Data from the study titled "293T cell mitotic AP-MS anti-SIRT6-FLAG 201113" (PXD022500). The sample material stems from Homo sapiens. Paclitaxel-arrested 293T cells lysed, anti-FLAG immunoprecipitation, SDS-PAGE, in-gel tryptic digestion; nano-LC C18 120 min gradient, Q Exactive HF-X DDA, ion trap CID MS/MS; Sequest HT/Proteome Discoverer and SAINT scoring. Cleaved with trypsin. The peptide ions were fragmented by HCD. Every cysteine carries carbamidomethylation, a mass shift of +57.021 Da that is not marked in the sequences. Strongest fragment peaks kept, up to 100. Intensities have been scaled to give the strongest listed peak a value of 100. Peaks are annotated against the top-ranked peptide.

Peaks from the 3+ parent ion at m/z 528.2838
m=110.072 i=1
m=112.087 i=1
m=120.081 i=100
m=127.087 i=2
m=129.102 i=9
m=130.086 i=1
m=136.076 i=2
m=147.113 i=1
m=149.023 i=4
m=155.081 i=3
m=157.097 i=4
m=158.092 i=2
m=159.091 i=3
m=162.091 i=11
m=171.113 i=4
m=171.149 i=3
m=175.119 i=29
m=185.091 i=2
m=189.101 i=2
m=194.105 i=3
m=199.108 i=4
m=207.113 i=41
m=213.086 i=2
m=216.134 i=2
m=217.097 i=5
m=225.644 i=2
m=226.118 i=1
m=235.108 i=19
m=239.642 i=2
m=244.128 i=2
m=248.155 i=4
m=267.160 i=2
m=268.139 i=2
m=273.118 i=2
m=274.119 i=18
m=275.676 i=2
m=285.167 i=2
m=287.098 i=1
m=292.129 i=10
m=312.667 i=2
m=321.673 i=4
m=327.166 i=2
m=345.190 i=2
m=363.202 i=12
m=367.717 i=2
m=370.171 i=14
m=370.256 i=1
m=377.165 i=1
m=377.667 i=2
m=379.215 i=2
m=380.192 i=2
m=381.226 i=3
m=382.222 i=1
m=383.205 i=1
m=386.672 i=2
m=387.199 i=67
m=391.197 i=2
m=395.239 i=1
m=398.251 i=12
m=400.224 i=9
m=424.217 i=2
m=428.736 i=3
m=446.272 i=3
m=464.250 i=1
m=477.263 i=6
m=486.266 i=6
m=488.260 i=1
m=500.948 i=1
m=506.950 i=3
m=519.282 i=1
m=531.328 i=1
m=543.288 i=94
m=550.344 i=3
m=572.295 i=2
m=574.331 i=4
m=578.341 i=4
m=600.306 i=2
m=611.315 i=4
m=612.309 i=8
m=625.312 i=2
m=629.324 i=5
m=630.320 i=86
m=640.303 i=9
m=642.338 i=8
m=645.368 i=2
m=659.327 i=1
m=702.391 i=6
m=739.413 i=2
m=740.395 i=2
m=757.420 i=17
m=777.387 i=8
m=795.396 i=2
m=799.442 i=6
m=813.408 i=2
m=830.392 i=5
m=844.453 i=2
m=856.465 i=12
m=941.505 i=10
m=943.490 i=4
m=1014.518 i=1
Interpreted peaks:
- y1+, 147.11
- y4+, 531.33
- y6+, 757.42
- y6++, 379.22
- y7+, 844.45
- y8+, 941.51
- b2+, 285.17
- b3+, 398.25
- b4++, 248.16
- b5+, 642.34
- b5++, 321.67
- y1-H2O+, 129.10
- y1-NH3+, 130.09
- y2-H2O+, 244.13
- y6-H2O+, 739.41
- y6-NH3+, 740.40
- b2-H2O+, 267.16
- b2-NH3+, 268.14
- b3-NH3+, 381.23
- b4-NH3++, 239.64
- b5-CH4SO+, 578.34
- b5-NH3+, 625.31
- b5-H2O++, 312.67
- a3+, 370.26
- precursor-CH4SO+++, 506.95
- R-NH3 immonium, 112.09
Putative peptide: QRLPM[+15.9949]PSPERLDK
Confidence: 90%
Calculated monoisotopic mass: 1581.8297 Da; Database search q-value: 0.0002; Protein's organism: Homo sapiens; Measured neutral mass: 1581.830 Da; Residues the ladder does not order: Q1-R2, P8-E9, R10-D12